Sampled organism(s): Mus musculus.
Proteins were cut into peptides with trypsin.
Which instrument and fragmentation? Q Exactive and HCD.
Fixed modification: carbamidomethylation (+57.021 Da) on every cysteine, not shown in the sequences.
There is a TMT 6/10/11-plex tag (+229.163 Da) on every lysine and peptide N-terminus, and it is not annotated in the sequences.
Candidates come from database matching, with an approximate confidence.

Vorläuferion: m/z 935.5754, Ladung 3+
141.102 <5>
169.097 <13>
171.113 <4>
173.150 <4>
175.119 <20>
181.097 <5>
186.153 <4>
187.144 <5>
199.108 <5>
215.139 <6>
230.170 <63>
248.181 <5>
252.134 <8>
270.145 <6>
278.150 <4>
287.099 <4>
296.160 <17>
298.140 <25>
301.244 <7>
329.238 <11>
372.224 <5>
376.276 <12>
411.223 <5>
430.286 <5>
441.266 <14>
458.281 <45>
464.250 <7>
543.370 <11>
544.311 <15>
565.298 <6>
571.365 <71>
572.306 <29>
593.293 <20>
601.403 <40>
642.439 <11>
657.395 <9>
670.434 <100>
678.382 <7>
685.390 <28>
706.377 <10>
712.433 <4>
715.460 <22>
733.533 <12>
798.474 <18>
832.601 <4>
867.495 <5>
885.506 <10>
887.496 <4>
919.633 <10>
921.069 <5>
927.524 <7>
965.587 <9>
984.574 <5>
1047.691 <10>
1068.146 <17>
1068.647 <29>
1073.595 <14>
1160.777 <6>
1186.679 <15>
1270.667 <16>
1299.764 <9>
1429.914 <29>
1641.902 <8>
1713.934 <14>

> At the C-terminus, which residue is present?
Lysine, symbol K.

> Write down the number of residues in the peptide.
Number of residues: 20.

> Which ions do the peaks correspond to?
376.276 is y1, 733.533 is y2, 832.601 is y3, 919.633 is y4, 1047.691 is y5, 1160.777 is y6, 1429.914 is y9, 715.460 is y9 2+, 1068.146 is y16 2+, 329.238 is b1, 458.281 is b2, 571.365 is b3, 670.434 is b4, 965.587 is b7, 301.244 is a1, 430.286 is a2, 543.370 is a3, 642.439 is a4, 252.134 is internal-TPA-H2O, 270.145 is internal-TPA, 278.150 is internal-PPT-H2O, 296.160 is internal-PPT, 298.140 is internal-PAE, 411.223 is internal-PAEI, 464.250 is internal-PPTPA, 593.293 is internal-PPTPAE, 230.170 is intact tag, 1068.647 is y16 2+ iso1

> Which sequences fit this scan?
VELVPPTPAEIPTAIQSVKK (0.99)